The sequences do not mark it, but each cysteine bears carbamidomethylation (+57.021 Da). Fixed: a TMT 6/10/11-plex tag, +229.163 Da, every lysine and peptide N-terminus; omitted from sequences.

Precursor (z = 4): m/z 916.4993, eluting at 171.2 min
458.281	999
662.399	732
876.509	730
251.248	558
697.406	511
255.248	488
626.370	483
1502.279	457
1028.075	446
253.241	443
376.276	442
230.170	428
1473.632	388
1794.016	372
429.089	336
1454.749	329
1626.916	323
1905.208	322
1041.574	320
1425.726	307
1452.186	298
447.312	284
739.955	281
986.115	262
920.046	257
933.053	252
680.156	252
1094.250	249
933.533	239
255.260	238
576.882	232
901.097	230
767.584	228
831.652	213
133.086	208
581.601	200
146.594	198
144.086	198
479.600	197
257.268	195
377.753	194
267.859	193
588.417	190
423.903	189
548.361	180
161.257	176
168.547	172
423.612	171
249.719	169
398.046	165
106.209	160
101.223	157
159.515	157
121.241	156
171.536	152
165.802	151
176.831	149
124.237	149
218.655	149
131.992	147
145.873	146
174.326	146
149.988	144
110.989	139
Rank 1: IDPAAPLDKVCLLGCGVCTGFGAAVNTAK
Certainty: good, 90%
Modifications: only the fixed ones
Molecular formula: C152[13C]12H271N38[15N]3O46S3
Precursor error: +2.1 ppm
Explained intensity: 33%
Cleavages seen: 12 of 28
Residues the ladder does not order: I1-D2, P3-A4, P6-V10, C11-L12, G14-C15, G16-V17, C18-V25
Fragment assignments:
230.17 cleaved tag
376.28 y1
447.31 y2
458.28 b2
548.36 y3
626.37 b4
662.40 y4
697.41 b5
739.96 b10 2+
876.51 b12 2+
933.05 b13 2+
1041.57 b15 2+
1425.73 y12

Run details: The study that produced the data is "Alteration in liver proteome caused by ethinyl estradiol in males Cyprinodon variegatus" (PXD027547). Sample: Cyprinodon variegatus. Sample conditions: run type: fraction series; material: liver; sex: male; TMT mix: 5 ethinyl estradiol 100 ng/L pools and 5 solvent control (DMSO) pools; time: 7 days exposure. Peptides were produced with trypsin as the protease. The mass spectrometer was LTQ Orbitrap Elite.